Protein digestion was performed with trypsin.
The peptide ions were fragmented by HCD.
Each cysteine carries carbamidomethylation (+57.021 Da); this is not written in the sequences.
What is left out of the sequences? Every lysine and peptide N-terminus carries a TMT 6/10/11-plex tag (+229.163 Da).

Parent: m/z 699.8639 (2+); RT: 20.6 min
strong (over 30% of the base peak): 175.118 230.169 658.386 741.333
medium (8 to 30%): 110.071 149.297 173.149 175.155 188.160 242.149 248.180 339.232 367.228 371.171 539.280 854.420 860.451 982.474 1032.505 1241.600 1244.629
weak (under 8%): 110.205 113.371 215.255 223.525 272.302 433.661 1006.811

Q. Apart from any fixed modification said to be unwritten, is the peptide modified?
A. No reportable modification.

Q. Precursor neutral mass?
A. Neutral mass = 2 × (m/z − 1.00728) = 1397.713 Da.

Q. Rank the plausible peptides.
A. HGDSDLQLER (confident)

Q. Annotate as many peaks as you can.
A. 110.071 -> imm(H), 175.118 -> y1, 230.169 -> tag ion, 242.149 -> internal-LQ, 339.232 -> a1, 367.228 -> b1, 371.171 -> b5 2+, 539.280 -> b3, 658.386 -> y5, 741.333 -> b5, 854.420 -> b6, 860.451 -> y7, 982.474 -> b7, 1032.505 -> y9

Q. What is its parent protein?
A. Tubulin beta-4A chain (TUBB4A, P04350, Homo sapiens), residues 37 to 46 (other genes whose proteins hold it: 3).

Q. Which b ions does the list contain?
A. b1, b3, b5, b6 and b7.